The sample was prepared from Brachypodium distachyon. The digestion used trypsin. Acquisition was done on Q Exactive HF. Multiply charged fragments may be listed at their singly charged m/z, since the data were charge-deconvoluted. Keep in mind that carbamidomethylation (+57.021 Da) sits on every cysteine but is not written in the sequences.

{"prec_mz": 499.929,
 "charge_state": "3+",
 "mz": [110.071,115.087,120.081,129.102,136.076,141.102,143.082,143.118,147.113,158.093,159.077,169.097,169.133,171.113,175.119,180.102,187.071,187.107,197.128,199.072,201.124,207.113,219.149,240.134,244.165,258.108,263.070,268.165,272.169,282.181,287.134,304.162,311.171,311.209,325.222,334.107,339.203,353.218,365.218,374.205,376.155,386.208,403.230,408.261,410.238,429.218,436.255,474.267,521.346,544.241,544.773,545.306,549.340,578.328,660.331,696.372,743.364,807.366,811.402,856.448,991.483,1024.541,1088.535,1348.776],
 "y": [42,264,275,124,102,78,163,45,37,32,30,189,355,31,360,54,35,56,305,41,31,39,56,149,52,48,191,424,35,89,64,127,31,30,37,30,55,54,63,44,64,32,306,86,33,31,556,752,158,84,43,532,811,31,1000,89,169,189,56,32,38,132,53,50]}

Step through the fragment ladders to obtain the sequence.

The neutral mass of the precursor (m/z 499.929, 3+) is 1496.765 Da.

Stepping through the y ions from the C-terminus, beginning from water plus a proton (19.018):
y1 175.119: +156.101 = R
y2 304.162: +129.043 = E
y3 403.230: +99.068 = V
y4 474.267: +71.037 = A
y5 545.306: +71.039 = A
y6 660.331: +115.025 = D
y7 807.366: +147.035 = M(+15.99)
y9 991.483: +184.117 = a gap consistent with A + L/I
y10 1088.535: +97.052 = P
Gap between the last y ion and the whole peptide (MH+): 409.24 = a gap, left open

Starting from a proton (1.007), the b series reads from the N-terminus:
b2 143.082: +142.075 = maybe A + A
b3 240.134: +97.052 = P
b4 339.203: +99.069 = V
b5 410.238: +71.035 = A
b7 578.328: +168.090 = a gap consistent with A + P

Between the cleavages of b 578.328 and y 991.483, by the precursor mass: 71.03 = A
Between the cleavages of b 578.328 and y 807.366, by the precursor mass: 113.09 = L/I

Partial sequence: [gap 142.075]PVAPALM(+15.99)DAAVER. Each L may be isoleucine.

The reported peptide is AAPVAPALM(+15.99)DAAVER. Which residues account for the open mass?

142.075 Da is AA, whose residues add up to 142.074.
Total: 1496.766 Da calculated, 1496.765 Da from the precursor.

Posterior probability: 0.99
Ions assigned:
- 115.087: a2
- 141.102: AP-CO internal
- 143.082: b2
- 143.118: VA-CO internal
- 158.093: y1-NH3
- 159.077: DA-CO internal
- 169.097: AP internal
- 169.133: PV-CO internal
- 171.113: VA internal
- 175.119: y1
- 187.071: DA internal
- 197.128: PV internal
- 240.134: b3
- 258.108: DAA internal
- 263.070: M(+15.99)D internal
- 268.165: APV internal
- 282.181: PAL internal
- 287.134: y2-NH3
- 304.162: y2
- 311.209: a4
- 334.107: M(+15.99)DA internal
- 339.203: b4
- 353.218: APAL internal
- 365.218: PVAP internal
- 376.155: LM(+15.99)D internal
- 386.208: y3-NH3
- 403.230: y3
- 410.238: b5
- 429.218: PALM(+15.99) internal
- 436.255: PVAPA internal
- 474.267: y4
- 544.241: PALM(+15.99)D internal
- 544.773: y10++
- 545.306: y5
- 549.340: PVAPAL internal
- 578.328: b7
- 660.331: y6
- 743.364: y7-CH4SO
- 807.366: y7
- 856.448: y8-CH4SO
- 991.483: y9
- 1024.541: y10-CH4SO
- 1088.535: y10